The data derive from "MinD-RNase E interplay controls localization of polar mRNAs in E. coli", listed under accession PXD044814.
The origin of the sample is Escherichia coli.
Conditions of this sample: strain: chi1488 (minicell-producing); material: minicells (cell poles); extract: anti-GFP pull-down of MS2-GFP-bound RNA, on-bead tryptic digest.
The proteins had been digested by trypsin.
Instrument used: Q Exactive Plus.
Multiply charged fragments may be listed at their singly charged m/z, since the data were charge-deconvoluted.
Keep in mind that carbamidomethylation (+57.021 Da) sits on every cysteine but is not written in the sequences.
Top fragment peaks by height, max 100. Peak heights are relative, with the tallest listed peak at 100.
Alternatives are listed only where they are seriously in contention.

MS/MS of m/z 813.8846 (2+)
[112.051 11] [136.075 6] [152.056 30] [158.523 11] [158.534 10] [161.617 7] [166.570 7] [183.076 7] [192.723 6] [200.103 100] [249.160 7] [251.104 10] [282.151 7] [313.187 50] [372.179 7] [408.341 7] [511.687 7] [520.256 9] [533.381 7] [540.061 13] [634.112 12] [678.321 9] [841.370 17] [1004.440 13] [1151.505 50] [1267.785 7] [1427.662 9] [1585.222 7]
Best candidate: AQLYFYYSAMNAGK
Confidence: 90%
Modified residues: none
Error: -0.1 ppm
Matched intensity: 59%
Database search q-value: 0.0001
Residues whose order the peaks leave open: A1-Q2, S8-A9, M10-K14
Assigned peaks: 200.103 -> b2, 313.187 -> b3, 1151.505 -> y10, 1004.440 -> y9, 251.104 -> int YS, 678.321 -> y7, 520.256 -> y5, 1427.662 -> y12, 183.076 -> b2-17, 136.075 -> imm. Y